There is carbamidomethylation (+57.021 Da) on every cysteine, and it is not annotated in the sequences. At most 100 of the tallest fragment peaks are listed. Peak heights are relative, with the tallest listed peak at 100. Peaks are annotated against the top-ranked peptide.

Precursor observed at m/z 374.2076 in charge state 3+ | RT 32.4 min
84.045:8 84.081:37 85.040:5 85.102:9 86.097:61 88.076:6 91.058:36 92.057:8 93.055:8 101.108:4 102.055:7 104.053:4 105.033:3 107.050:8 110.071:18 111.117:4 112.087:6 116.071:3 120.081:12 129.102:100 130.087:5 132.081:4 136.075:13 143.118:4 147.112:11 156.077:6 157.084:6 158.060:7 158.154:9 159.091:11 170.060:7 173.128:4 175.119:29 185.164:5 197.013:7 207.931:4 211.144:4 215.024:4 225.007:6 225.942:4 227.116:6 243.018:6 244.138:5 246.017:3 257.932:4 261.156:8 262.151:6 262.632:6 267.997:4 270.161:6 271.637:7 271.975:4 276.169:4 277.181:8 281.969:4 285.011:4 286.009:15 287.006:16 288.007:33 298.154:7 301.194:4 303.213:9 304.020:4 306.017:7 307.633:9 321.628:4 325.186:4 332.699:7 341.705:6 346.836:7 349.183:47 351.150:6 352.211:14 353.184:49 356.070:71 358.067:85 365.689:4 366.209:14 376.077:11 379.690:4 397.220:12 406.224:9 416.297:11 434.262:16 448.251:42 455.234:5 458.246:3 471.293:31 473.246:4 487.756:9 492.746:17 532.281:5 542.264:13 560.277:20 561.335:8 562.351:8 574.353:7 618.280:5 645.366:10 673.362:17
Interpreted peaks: 84.045 -> imm. Q-NH3, 86.097 -> imm. L/I, 112.087 -> imm. R-NH3, 175.119 -> y1, 227.116 -> b2-NH3, 244.138 -> b2, 262.151 -> y2, 271.637 -> b5-H2O(2+), 349.183 -> y3, 366.209 -> y7-H2O(2+), 448.251 -> y4, 455.234 -> b4-H2O, 473.246 -> b4, 532.281 -> a5, 542.264 -> b5-H2O, 560.277 -> b5, 561.335 -> y5, 645.366 -> a6, 673.362 -> b6
Peptide candidates:
- SRQTSLVSSR [99%]
Chemical formula: C44H81N17O17
Calculated mass: 1119.5996 Da
Mass error: +1.2 ppm
Bond coverage: 7 of 9
Protein: SNW domain-containing protein 1 (SNW1, Q13573)
Measured neutral mass: 1119.601 Da
Order not shown by the fragments: S1-R2, Q3-T4

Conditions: The study's record names Homo sapiens and Mus musculus. The protein sample was treated with trypsin for digestion. Spectrometer: Q Exactive.